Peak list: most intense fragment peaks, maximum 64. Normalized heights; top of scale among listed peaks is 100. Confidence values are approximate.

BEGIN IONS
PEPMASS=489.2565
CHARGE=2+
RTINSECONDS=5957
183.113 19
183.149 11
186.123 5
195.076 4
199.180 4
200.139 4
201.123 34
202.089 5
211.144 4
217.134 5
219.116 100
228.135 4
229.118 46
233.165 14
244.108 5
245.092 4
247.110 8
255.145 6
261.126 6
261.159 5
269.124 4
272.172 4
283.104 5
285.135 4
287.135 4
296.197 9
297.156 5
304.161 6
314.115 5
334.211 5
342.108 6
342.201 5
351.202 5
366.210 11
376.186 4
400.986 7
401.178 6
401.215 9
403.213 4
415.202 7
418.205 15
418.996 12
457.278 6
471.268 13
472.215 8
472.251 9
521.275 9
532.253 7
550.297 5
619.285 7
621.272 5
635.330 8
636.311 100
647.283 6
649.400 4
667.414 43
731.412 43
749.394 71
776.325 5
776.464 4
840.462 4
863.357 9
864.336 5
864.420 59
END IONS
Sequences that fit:
#1 LDLFANER (secure)
Modifications: none
Elemental formula: C43H68N12O14
Monoisotopic mass: 976.4978 Da
Precursor mass error: +0.7 ppm
Share of listed intensity explained: 44%
Bonds covered: 5 of 7
Taxon: Chlorobaculum tepidum
Order not fixed by the main ion series: F4-A5, E7-R8
Peak annotations:
- a2, 201.12
- b2, 229.12
- int LF-CO, 233.17
- int LF, 261.16
- y2-NH3, 287.14
- y2, 304.16
- b3, 342.20
- int DLF, 376.19
- y3-NH3, 401.18
- y3, 418.21
- y4-NH3, 472.22
- y5-NH3, 619.29
- y5, 636.31
- y6, 749.39
- y7, 864.42

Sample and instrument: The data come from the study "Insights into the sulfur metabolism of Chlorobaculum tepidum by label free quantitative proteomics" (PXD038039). Species of origin: Chlorobaculum tepidum TLS. Proteolytic enzyme: trypsin. How were the ions fragmented? By HCD.